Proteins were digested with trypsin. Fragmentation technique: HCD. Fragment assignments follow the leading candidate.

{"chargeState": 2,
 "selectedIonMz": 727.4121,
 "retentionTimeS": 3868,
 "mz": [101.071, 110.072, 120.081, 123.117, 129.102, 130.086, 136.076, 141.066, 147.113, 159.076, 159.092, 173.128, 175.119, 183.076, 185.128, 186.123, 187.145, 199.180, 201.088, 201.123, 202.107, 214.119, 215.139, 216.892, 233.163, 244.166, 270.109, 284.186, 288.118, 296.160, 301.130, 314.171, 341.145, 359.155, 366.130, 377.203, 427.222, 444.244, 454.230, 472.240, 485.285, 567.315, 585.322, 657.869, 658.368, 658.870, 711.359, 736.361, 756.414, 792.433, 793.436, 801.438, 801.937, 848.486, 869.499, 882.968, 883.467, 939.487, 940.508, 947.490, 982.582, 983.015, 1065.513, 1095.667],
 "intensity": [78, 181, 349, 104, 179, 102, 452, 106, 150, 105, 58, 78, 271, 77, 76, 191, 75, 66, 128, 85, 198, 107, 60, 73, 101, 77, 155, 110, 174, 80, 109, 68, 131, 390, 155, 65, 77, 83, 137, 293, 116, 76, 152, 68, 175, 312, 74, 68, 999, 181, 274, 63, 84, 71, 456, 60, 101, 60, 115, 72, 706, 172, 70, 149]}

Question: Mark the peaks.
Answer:
| m/z | ion |
|---|---|
| 110.072 | Imm-H |
| 136.076 | Imm-Y |
| 141.066 | b2-H2O |
| 159.076 | b2 |
| 175.119 | y1 |
| 183.076 | int. EA-H2O |
| 185.128 | int. AI |
| 201.088 | int. EA |
| 270.109 | b3-H2O |
| 288.118 | b3 |
| 296.160 | int. EAI-H2O |
| 314.171 | int. EAI |
| 341.145 | b4-H2O |
| 359.155 | b4 |
| 444.244 | a5 |
| 454.230 | b5-H2O |
| 472.240 | b5 |
| 567.315 | b6-H2O |
| 585.322 | b6 |
| 756.414 | y6 |
| 869.499 | y7 |
| 940.508 | b9-H2O |
| 982.582 | y8 |
| 1095.667 | y9 |

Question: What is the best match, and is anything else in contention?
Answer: GTEAIIIPYALHR, probability 0.99

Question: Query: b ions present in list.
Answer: b2, b3, b4, b5 and b6.

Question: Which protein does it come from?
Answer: Cytochrome P450 4V2 (Cyp4v2, Q9DBW0), residues 416 to 428; number of other genes with the same peptide: 1.

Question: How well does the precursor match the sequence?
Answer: +0.5 ppm, based on a calculated m/z of 727.4117.